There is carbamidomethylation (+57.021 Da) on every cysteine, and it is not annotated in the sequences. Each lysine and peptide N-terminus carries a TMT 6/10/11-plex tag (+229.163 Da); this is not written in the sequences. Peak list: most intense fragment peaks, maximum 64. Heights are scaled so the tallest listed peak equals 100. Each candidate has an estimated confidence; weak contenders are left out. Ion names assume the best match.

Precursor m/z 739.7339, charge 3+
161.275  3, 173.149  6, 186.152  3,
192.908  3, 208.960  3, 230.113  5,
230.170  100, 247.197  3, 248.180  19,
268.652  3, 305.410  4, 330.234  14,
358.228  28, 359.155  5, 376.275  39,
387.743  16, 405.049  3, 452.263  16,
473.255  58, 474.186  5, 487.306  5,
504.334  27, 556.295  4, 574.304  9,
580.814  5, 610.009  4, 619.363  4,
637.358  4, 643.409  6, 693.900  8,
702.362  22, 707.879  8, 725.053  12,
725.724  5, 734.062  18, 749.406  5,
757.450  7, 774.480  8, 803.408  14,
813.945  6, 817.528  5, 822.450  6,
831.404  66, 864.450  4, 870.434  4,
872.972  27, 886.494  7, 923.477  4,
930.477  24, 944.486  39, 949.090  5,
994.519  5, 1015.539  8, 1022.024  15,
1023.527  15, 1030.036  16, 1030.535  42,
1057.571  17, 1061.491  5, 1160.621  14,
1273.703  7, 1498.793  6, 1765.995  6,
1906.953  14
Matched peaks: 230.113 -> int. TQ | 230.170 -> intact tag | 330.234 -> a(1)+ | 358.228 -> b(1)+ | 359.155 -> int. TQE | 376.275 -> y(1)+ | 387.743 -> y(4)++ | 452.263 -> y(5)++ | 473.255 -> b(2)+ | 474.186 -> int. DTQE | 487.306 -> y(2)-NH3+ | 504.334 -> y(2)+ | 556.295 -> b(3)-H2O+ | 574.304 -> b(3)+ | 580.814 -> y(7)++ | 637.358 -> y(8)++ | 643.409 -> y(3)-NH3+ | 693.900 -> y(9)++ | 702.362 -> b(4)+ | 734.062 -> precursor-NH3+++ | 757.450 -> y(4)-NH3+ | 774.480 -> y(4)+ | 803.408 -> a(5)+ | 822.450 -> y(11)++ | 831.404 -> b(5)+ | 872.972 -> y(12)++ | 886.494 -> y(5)-NH3+ | 930.477 -> y(13)++ | 944.486 -> b(6)+ | 1015.539 -> y(6)-NH3+ | 1057.571 -> b(7)+ | 1160.621 -> y(7)+ | 1273.703 -> y(8)+ | 1498.793 -> y(10)-NH3+
Interpretation: QDTQELLQEENRQK
Est. probability: 0.99
Alternative assignments: none in contention
Mods: only the fixed ones | Formula: C87[13C]8H159N25[15N]2O33 | Error: -0.2 ppm | Bonds covered: 11 of 13 | Species: Homo sapiens | Termini: one end was not made by the enzyme | Stretches of unproven order: Q8-E9, N11-R12

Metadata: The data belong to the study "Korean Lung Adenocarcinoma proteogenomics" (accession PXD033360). Source species: Homo sapiens. Cleaved with trypsin. Acquisition: HCD on Q Exactive.